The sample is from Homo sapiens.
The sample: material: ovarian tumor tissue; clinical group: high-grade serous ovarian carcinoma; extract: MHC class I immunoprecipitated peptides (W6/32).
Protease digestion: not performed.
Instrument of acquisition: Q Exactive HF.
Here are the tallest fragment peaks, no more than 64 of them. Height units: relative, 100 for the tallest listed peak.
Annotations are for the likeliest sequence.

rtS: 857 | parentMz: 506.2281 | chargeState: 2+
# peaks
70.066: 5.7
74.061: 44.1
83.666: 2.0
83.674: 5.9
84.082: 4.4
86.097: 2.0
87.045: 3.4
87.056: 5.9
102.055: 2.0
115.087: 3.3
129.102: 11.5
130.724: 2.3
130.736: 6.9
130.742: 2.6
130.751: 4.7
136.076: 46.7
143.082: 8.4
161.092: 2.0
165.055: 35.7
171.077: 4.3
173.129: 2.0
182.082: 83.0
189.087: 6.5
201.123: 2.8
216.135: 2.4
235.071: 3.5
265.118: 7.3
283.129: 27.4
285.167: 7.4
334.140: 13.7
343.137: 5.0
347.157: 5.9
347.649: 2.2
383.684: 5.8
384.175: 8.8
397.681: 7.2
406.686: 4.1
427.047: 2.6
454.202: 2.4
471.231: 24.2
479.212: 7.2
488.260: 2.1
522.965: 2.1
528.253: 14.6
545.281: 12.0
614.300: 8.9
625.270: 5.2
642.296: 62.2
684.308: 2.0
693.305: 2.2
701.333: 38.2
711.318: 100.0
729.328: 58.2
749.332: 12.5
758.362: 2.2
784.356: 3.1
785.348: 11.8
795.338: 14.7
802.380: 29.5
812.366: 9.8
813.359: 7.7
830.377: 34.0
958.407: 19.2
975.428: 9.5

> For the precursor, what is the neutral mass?
That works out to 1010.442 Da: (m/z − 1.00728) × 2.

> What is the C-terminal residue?
It is tyrosine (Y).

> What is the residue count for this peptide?
9 residues.

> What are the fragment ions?
y1+ = 182.082 | y2+ = 283.129 | b2+ = 285.167 | b4+ = 471.231 | b5+ = 528.253 | b6+ = 642.296 | b7+ = 729.328 | b8+ = 830.377 | y2-H2O+ = 265.118 | b4-NH3+ = 454.202 | b6-NH3+ = 625.270 | b7-H2O+ = 711.318 | b8-H2O+ = 812.366 | b8-H2O++ = 406.686 | a6+ = 614.300 | a7+ = 701.333 | a8+ = 802.380 | internal ST-CO = 161.092 | internal ST-H2O = 171.077 | internal ST = 189.087 | immonium T = 74.061 | immonium N = 87.056 | immonium E = 102.055 | immonium Y = 136.076

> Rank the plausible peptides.
  RQGEGNSTY, 99%

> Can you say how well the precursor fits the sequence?
theoretical_mz=506.2281; error=-0.1 ppm.

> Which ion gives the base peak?
At m/z 711.318: b7-H2O+, corresponding to the first 7 residues (RQGEGNS), charge 1+ after loss of water.

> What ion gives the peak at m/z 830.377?
m/z 830.377 represents b8+, namely the first 8 residues (RQGEGNST), charge 1+.